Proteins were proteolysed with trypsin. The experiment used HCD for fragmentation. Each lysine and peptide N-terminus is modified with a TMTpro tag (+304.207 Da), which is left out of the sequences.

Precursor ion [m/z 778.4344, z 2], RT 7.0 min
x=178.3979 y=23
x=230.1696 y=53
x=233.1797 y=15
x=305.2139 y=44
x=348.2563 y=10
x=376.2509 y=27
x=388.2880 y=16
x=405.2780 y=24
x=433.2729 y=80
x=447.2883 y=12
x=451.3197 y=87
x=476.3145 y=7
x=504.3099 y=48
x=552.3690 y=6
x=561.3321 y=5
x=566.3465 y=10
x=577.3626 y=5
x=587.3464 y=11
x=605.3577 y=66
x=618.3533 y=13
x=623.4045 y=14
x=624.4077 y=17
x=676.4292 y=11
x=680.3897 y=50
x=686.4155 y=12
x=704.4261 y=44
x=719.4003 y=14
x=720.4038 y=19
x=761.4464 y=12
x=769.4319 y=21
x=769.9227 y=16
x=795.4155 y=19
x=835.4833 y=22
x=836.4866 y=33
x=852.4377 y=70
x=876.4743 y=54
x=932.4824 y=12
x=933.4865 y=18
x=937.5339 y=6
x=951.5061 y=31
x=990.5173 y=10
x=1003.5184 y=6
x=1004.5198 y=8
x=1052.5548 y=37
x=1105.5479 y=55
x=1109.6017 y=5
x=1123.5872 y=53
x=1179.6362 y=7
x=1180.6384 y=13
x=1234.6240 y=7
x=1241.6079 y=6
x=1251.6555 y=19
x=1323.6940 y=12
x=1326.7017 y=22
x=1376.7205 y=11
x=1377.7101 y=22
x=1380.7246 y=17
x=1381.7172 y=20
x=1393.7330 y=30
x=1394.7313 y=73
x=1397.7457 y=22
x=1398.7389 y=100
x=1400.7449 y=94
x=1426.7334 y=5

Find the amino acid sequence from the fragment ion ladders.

The precursor sits at m/z 778.4344 with charge 2+, so the neutral mass is 1554.854 Da.

y ladder from the C-terminus, baseline water + proton = 19.018:
y1 451.3197: +432.3019 = K(+304.21)
y2 566.3465: +115.0268 = D
y3 680.3897: +114.0432 = N
y4 795.4155: +115.0258 = D
y5 852.4377: +57.0222 = G
y6 951.5061: +99.0684 = V
y7 1052.5548: +101.0487 = T
y8 1123.5872: +71.0324 = A
From the last y ion to the intact peptide (MH+): 432.27 = Q with the terminal +304.21

b series | from N-terminus | start H+ (1.007):
b1 433.2729: +432.2656 = Q with the terminal +304.21
b2 504.3099: +71.0370 = A
b3 605.3577: +101.0478 = T
b4 704.4261: +99.0684 = V
b5 761.4464: +57.0203 = G
b6 876.4743: +115.0279 = D
b7 990.5173: +114.0430 = N
b8 1105.5479: +115.0306 = D
End of the b ladder to MH+ - H2O: 432.30 = K(+304.21)

Matched peptide: QATVGDNDK. Calculated mass: 1554.850 Da.

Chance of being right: 99%
Peak identities: whole tag (305.2139) | a1 (405.2780) | b1 (433.2729) | y1 (451.3197) | a2 (476.3145) | b2 (504.3099) | y2 (566.3465) | a3 (577.3626) | b3-H2O (587.3464) | b3 (605.3577) | a4 (676.4292) | y3 (680.3897) | b4-H2O (686.4155) | b4 (704.4261) | b5 (761.4464) | precursor-H2O++ (769.4319) | precursor-NH3++ (769.9227) | y4 (795.4155) | y5 (852.4377) | b6 (876.4743) | y6 (951.5061) | b7 (990.5173) | y7 (1052.5548) | b8 (1105.5479) | y8 (1123.5872)